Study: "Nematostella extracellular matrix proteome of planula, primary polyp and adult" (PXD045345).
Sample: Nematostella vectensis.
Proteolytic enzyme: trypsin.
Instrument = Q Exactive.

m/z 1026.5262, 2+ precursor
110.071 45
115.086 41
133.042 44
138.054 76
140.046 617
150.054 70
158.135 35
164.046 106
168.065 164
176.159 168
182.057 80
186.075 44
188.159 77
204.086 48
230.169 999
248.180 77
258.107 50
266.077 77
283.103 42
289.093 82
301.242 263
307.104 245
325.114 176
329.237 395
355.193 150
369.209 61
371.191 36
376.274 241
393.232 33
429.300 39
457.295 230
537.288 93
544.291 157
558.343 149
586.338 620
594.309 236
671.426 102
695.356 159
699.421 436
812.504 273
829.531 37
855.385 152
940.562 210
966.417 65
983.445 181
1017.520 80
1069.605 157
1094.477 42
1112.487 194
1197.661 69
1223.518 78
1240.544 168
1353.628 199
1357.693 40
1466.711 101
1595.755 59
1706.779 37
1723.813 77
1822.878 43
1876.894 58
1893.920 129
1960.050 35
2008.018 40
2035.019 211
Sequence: no confident match
Precursor neutral mass: 2051.038 Da